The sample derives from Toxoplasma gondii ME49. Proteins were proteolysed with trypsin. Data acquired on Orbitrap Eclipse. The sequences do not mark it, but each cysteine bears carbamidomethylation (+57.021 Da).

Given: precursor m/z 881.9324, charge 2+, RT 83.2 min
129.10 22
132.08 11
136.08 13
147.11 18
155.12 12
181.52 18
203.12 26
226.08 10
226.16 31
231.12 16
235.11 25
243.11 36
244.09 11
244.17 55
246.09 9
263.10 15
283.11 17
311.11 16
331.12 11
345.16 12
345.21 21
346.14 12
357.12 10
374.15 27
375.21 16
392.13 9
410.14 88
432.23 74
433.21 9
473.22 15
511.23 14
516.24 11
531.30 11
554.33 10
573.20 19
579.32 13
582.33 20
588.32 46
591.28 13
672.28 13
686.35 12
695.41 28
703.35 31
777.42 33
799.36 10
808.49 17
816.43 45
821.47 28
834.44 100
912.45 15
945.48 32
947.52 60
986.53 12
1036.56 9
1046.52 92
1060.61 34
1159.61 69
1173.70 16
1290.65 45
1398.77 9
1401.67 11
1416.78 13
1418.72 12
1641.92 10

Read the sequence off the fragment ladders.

Since the precursor at m/z 881.9324 has charge 2+, its neutral mass is 1761.850 Da.

y ions in order from the C-terminus, measured from water plus a proton (19.018):
y1 147.11: +128.09 = K
y3 375.21: +228.10 = a gap (could be D + L/I, or E + V, or M + P, or N + N, in either order)
y4 432.23: +57.02 = G
y5 531.30: +99.07 = V
y6 588.32: +57.02 = G
y7 703.35: +115.03 = D
y8 816.43: +113.08 = L/I
y9 945.48: +129.05 = E
y10 1046.52: +101.04 = T
y11 1159.61: +113.09 = L/I
y12 1290.65: +131.04 = M
y13 1418.72: +128.07 = Q
Going from the last y ion to the whole peptide (MH+): 344.14 = a stretch that the mass alone does not identify

Reading from the N-terminal end, the b series starts at a proton (1.007):
b2 231.12: +230.11 = a gap (could be M + V, in either order)
b3 345.16: +114.04 = N
b4 473.22: +128.06 = Q

Putting the steps together: [230.11]NQMLTELDGVG[228.10]K. This is not a full sequence. L is written for L/I.

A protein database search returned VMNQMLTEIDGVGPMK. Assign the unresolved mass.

VM weighs 230.109, for the gap of 230.11.
PM weighs 228.093, for the gap of 228.10.
Calculated mass 1761.846 Da; observed 1761.850 Da.

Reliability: fairly high, 95%
Annotation:
  147.11 y(1)
  375.21 y(3)
  432.23 y(4)
  531.30 y(5)
  588.32 y(6)
  703.35 y(7)
  816.43 y(8)
  945.48 y(9)
  1046.52 y(10)
  1159.61 y(11)
  1290.65 y(12)
  1418.72 y(13)
  231.12 b(2)
  345.16 b(3)
  473.22 b(4)
  129.10 y(1)-H2O
  1401.67 y(13)-NH3
  203.12 a(2)
  374.15 internal MNQ